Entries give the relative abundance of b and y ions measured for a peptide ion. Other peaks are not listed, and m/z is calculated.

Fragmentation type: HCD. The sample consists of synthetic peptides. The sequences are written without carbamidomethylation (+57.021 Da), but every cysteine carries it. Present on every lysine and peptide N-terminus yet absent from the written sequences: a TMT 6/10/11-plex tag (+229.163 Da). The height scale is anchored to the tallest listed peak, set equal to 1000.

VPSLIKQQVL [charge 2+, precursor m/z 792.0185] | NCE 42
(132.102 : 20) (y1)
(231.170 : 160) (y2)
(329.239 : 1000) (b1)
(426.291 : 30) (b2)
(513.323 : 90) (b3)
(548.878 : 60) (b6++)
(612.908 : 70) (b7++)
(626.407 : 140) (b4)
(676.937 : 80) (b8++)
(726.471 : 20) (b9++)
(739.492 : 90) (b5)
(844.545 : 170) (y5)
(957.629 : 60) (y6)
(1070.714 : 40) (y7)
(1157.745 : 20) (y8)
(1254.798 : 190) (y9)

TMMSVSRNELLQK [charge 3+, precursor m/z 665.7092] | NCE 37
(331.218 : 204) (b1)
(376.276 : 1000) (y1)
(462.258 : 151) (b2)
(504.334 : 365) (y2)
(511.770 : 129) (b7++)
(568.791 : 32) (b8++)
(593.299 : 140) (b3)
(608.864 : 54) (y8++)
(617.418 : 344) (y3)
(633.313 : 151) (b9++)
(658.398 : 43) (y9++)
(680.331 : 247) (b4)
(689.855 : 86) (b10++)
(701.914 : 65) (y10++)
(730.502 : 269) (y4)
(746.397 : 97) (b11++)
(767.435 : 108) (y11++)
(779.399 : 204) (b5)
(810.426 : 194) (b12++)
(832.955 : 215) (y12++)
(859.545 : 65) (y5)
(866.431 : 108) (b6)
(973.588 : 118) (y6)
(1378.702 : 32) (b10)

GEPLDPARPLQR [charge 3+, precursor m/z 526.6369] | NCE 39
(175.119 : 120) (y1)
(287.192 : 30) (b1)
(335.211 : 20) (y5++)
(370.730 : 10) (y6++)
(416.234 : 210) (b2)
(419.256 : 1000) (y7++)
(513.314 : 140) (y4)
(533.298 : 10) (b8++)
(581.838 : 40) (y10++)
(626.371 : 40) (b4)
(646.359 : 10) (y11++)
(669.415 : 20) (y5)
(702.396 : 10) (b11++)
(741.398 : 270) (b5)
(837.505 : 10) (y7)

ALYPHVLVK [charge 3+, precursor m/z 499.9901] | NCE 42
(301.207 : 130) (b1)
(376.276 : 290) (y1)
(406.237 : 110) (b5++)
(414.291 : 500) (b2)
(455.771 : 10) (b6++)
(475.344 : 230) (y2)
(577.355 : 1000) (b3)
(588.428 : 270) (y3)
(674.407 : 40) (b4)
(687.497 : 90) (y4)
(811.466 : 20) (b5)
(824.556 : 10) (y5)

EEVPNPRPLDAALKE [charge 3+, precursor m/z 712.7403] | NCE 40
(148.060 : 20) (y1)
(359.213 : 370) (b1)
(488.255 : 1000) (b2)
(505.318 : 280) (y2)
(526.290 : 260) (b7++)
(543.324 : 30) (y8++)
(587.324 : 980) (b3)
(621.374 : 20) (y9++)
(631.359 : 20) (b9++)
(669.901 : 130) (y10++)
(684.377 : 80) (b4)
(688.872 : 700) (b10++)
(724.391 : 50) (b11++)
(759.909 : 90) (b12++)
(760.477 : 520) (y5)
(775.449 : 190) (y12++)
(798.419 : 400) (b5)
(816.451 : 60) (b13++)
(824.983 : 210) (y13++)
(875.504 : 120) (y6)
(889.504 : 150) (y14++)
(895.472 : 30) (b6)
(988.588 : 50) (y7)
(1051.573 : 10) (b7)
(1085.640 : 270) (y8)
(1376.737 : 30) (b10)

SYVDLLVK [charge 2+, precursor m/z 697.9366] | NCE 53
(317.202 : 1000) (b1)
(376.276 : 370) (y1)
(475.344 : 130) (y2)
(480.266 : 410) (b2)
(579.334 : 130) (b3)
(588.428 : 40) (y3)
(694.361 : 900) (b4)
(701.512 : 20) (y4)
(807.445 : 70) (b5)
(920.529 : 10) (b6)

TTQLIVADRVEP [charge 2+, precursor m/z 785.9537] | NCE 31
(331.218 : 220) (b1)
(432.266 : 120) (b2)
(500.283 : 1000) (y4)
(560.324 : 220) (b3)
(615.310 : 50) (y5)
(673.408 : 360) (b4)
(686.347 : 80) (y6)
(785.415 : 180) (y7)
(885.561 : 220) (b6)
(898.499 : 130) (y8)
(956.598 : 90) (b7)
(1011.583 : 70) (y9)
(1071.625 : 490) (b8)
(1139.642 : 60) (y10)
(1240.690 : 100) (y11)